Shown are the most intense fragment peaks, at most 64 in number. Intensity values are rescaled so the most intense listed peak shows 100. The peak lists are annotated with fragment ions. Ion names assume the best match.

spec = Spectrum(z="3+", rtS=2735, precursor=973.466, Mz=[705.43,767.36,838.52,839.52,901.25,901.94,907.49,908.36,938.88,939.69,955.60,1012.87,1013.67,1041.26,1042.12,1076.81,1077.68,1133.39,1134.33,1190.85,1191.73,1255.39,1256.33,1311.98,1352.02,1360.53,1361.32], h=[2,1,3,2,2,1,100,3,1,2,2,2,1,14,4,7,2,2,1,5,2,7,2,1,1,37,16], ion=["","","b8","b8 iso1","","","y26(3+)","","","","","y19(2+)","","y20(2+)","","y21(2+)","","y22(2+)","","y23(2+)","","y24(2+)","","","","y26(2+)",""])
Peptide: AQPLEDLAGFTELSETSGHTQ[Deamidated]ESLTAGK (confidence 75%); alternatively none of these (confidence 25%)
Observed mass: 2917.376 Da

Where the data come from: Species sampled: Homo sapiens. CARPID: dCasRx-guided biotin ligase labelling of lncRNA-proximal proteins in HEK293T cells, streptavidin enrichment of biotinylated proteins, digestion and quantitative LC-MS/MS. Protein cleavage by trypsin. Expect fragment mass errors of up to 0.5 m/z.